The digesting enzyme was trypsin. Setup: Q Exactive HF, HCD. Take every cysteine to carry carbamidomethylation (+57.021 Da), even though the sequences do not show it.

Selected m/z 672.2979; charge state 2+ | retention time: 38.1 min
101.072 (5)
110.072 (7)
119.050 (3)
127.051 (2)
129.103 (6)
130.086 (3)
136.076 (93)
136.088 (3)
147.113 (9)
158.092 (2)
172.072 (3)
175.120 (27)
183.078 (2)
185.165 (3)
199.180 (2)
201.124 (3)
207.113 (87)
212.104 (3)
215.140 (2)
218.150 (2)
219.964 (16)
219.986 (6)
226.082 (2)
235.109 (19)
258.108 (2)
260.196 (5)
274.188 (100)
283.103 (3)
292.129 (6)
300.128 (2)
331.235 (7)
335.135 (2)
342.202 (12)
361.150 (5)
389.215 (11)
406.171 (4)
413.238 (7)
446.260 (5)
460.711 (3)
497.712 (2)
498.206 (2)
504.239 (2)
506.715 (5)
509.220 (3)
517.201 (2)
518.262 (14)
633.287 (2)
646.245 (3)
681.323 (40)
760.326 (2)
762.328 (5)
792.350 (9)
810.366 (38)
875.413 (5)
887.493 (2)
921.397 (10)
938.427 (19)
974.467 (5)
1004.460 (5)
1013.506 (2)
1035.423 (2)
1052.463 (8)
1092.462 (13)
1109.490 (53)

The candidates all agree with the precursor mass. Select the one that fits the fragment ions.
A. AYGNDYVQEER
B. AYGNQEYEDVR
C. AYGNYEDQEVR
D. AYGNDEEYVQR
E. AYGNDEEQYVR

Which one? B, AYGNQEYEDVR.

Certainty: 99%
Fragment assignments: 175.120 [y1 +R], 274.188 [y2 +V], 389.215 [y3 +D], 518.262 [y4 +E], 681.323 [y5 +Y], 810.366 [y6 +E], 938.427 [y7 +Q], 1052.463 [y8 +N], 1109.490 [y9 +G], 235.109 [b2 +AY], 292.129 [b3 +G], 406.171 [b4 +N], 158.092 [y1-NH3], 792.350 [y6-H2O], 921.397 [y7-NH3], 460.711 [y7-H2O^2], 1092.462 [y9-NH3], 517.201 [b5-NH3], 646.245 [b6-NH3], 207.113 [a2], 172.072 [internal GN], 258.108 [internal QE], 335.135 [internal YGN], 101.072 [imm. Q], 136.076 [imm. Y]